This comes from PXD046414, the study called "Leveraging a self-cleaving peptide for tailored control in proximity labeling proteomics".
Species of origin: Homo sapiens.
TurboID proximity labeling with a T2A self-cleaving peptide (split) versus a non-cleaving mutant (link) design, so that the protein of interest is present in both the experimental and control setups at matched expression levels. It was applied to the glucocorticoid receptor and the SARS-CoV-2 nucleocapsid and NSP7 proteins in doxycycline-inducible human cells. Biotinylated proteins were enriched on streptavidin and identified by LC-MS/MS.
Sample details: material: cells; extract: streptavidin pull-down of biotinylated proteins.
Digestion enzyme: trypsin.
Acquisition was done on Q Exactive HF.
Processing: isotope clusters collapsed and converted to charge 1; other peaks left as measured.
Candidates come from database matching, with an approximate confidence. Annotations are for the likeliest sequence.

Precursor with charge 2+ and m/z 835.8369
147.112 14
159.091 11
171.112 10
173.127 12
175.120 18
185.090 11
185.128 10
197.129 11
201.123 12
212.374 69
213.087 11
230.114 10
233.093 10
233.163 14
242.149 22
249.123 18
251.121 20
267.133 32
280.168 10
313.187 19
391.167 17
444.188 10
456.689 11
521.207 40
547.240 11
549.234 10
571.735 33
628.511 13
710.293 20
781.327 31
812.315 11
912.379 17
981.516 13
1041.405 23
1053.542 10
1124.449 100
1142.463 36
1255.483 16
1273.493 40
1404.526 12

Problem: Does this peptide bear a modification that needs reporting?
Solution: None to report.

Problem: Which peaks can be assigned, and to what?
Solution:
185.09: b_2
233.09: TM internal
249.12: y_2-18
267.13: y_2
391.17: b_7^2+
444.19: b_4
456.69: b_8^2+
521.21: b_9^2+
571.74: b_10^2+
710.29: b_6
781.33: b_7
912.38: b_8
1041.41: b_9
1124.45: b_10-18
1142.46: b_10
1255.48: b_11-18
1273.49: b_11
1404.53: b_12

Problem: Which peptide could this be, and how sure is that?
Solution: PSQMEHAMETMMFT [0.99]